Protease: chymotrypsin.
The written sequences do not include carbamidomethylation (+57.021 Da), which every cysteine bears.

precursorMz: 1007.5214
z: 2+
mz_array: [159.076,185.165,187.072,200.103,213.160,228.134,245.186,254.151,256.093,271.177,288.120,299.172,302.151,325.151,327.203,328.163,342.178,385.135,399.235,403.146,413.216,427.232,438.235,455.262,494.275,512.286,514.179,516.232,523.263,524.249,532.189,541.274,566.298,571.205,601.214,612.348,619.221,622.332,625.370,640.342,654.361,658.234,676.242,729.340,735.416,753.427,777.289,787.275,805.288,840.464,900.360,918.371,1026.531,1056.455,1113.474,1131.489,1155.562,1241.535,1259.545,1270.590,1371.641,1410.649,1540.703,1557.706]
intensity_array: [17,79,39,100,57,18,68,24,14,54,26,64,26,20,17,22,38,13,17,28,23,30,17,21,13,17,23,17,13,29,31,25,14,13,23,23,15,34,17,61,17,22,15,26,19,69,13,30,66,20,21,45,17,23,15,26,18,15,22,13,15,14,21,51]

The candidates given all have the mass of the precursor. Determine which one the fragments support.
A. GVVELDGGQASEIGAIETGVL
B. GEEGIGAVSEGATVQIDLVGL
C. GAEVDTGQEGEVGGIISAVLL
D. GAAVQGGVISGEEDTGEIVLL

D = GAAVQGGVISGEEDTGEIVLL.

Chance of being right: 0.99
What each peak is:
* 200.10 = b3
* 245.19 = y2
* 271.18 = a4
* 288.12 = int TGE
* 299.17 = b4
* 327.20 = int GGVI
* 342.18 = int VQGG
* 399.24 = a5
* 403.15 = int SGEE
* 427.23 = b5
* 523.26 = b7-H2O
* 524.25 = b7-NH3
* 541.27 = b7
* 612.35 = a8
* 622.33 = b8-H2O
* 640.34 = b8
* 735.42 = b9-H2O
* 753.43 = b9
* 840.46 = b10
* 1026.53 = b12
* 1155.56 = b13
* 1270.59 = b14
* 1371.64 = b15
* 1410.65 = b16-H2O
* 1557.71 = b17